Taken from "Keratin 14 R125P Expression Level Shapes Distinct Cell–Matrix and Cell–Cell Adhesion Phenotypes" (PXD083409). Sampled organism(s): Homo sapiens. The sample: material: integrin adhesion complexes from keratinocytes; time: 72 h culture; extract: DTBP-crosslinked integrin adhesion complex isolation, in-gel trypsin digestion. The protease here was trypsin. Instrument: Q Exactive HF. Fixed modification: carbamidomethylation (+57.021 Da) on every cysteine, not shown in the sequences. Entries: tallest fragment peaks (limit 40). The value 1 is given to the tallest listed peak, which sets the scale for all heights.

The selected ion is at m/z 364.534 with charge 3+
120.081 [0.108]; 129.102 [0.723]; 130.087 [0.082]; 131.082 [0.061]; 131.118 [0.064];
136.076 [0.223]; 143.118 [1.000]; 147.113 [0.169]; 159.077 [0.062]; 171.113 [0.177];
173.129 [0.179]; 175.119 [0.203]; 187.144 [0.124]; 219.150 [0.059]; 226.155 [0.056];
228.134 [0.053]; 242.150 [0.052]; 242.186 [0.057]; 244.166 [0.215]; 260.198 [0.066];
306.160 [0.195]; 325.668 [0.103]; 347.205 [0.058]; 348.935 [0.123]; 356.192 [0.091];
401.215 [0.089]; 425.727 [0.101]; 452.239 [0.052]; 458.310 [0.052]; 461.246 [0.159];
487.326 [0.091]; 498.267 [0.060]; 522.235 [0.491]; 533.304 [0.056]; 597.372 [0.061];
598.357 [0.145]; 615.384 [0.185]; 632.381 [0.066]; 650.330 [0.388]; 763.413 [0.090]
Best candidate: GLASLKSEMR [99%]
Calculated mass: 1090.5805 Da
Marked peaks:
175.12	y_1+
306.16	y_2+
522.24	y_4+
650.33	y_5+
325.67	y_5++
763.41	y_6+
425.73	y_7++
461.25	y_8++
171.11	b_2+
242.15	b_3+
452.24	y_8-H2O++
143.12	a_2+
131.08	internal AS-CO
159.08	internal AS
242.19	internal LK